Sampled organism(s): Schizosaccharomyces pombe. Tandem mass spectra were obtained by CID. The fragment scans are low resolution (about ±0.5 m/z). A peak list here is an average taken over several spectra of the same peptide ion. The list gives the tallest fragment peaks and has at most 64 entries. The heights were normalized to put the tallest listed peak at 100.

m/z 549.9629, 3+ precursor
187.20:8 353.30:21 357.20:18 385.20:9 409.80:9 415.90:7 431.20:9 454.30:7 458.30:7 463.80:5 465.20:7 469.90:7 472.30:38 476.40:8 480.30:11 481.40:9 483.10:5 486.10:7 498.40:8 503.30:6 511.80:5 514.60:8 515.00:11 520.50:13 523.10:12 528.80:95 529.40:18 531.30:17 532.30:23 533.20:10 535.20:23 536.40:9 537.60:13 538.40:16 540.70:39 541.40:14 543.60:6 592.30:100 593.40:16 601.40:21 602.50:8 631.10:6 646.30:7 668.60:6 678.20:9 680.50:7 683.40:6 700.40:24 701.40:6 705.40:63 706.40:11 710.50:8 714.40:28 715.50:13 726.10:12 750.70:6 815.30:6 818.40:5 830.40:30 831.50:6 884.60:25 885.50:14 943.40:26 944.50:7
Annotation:
535.20: y5
592.30: y6 +G
705.40: y7 +I
353.30: y7^2
818.40: y8 +L
409.80: y8^2
540.70: y10^2 +NF
646.30: y12^2 +PD
710.50: y13^2 +K
357.20: b3 +DIK
454.30: b4 +P
683.40: b6 +DN
830.40: b7 +F
415.90: b7^2
943.40: b8 +L
472.30: b8^2
528.80: b9^2 +I
531.30: y10-H2O^2
593.40: y6+i
706.40: y7+i
831.50: b7+i
944.50: b8+i
Call: DIKPDNFLIGFPGSK (confidence 99%)
PTMs: none
Intensity explained: 55%
Cleavages seen: 9 of 14